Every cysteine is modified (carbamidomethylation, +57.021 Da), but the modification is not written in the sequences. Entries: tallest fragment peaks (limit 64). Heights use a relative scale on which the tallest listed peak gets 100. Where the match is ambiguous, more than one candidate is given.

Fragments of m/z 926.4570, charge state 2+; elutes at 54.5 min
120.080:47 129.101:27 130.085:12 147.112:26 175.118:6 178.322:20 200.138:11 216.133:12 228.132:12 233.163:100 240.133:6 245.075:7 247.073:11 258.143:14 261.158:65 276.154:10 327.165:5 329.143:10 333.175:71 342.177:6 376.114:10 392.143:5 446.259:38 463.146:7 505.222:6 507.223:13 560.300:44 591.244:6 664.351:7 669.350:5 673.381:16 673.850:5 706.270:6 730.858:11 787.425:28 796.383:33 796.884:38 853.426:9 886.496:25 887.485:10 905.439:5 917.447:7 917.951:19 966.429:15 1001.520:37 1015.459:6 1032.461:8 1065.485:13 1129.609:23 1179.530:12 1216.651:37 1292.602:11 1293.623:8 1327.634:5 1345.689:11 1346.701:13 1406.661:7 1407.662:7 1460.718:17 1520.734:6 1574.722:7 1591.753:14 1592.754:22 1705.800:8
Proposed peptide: FLMDESKDVNINIGEK
Estimated probability: 99%
Precursor mass error: -4.8 ppm
Share of listed intensity explained: 88%
Backbone bonds with an ion: 14 of 15
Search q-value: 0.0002
From protein: S-layer protein (slp, Q6M088)
Protein positions: 452-467
Neutral mass: 1850.899 Da
Order taken from the database: F1-L2
Fragment assignments: imm(F) = 120.080 | y(1)-H2O = 129.101 | y(1)-NH3 = 130.085 | y(1) = 147.112 | int(NI-CO) = 200.138 | int(SK) = 216.133 | int(NI) = 228.132 | a(2) = 233.163 | int(DE) = 245.075 | int(MD) = 247.073 | y(2)-H2O = 258.143 | b(2) = 261.158 | y(2) = 276.154 | int(DVN) = 329.143 | y(3) = 333.175 | int(NIN) = 342.177 | int(MDE) = 376.114 | y(4) = 446.259 | int(MDES) = 463.146 | b(4) = 507.223 | y(5) = 560.300 | y(12)-H2O^2 = 664.351 | y(6) = 673.381 | y(13)^2 = 730.858 | y(7) = 787.425 | y(14)^2 = 796.383 | y(14)^2 13C = 796.884 | y(8) = 886.496 | prec-H2O^2 = 917.447 | prec-NH3^2 = 917.951 | b(8) = 966.429 | y(9) = 1001.520 | b(9) = 1065.485 | y(10) = 1129.609 | b(10) = 1179.530 | y(11) = 1216.651 | b(11) = 1292.602 | y(12) = 1345.689 | y(12) 13C = 1346.701 | b(12) = 1406.661 | b(12) 13C = 1407.662 | y(13) = 1460.718 | y(14)-NH3 = 1574.722 | y(14) = 1591.753 | y(14) 13C = 1592.754 | b(15) = 1705.800

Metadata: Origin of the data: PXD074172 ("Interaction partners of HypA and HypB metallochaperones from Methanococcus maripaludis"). Organism(s): Methanococcus maripaludis. The study identifies proteins that interact with the nickel metallochaperones HypA and HypB in the methanogen Methanococcus maripaludis. Strep-tagged HypA or HypB was overexpressed in M. maripaludis and affinity purified, and co-purifying proteins were identified by LC-MS/MS. Enzymatic digestion was performed using trypsin. Measured on Orbitrap Fusion Lumos.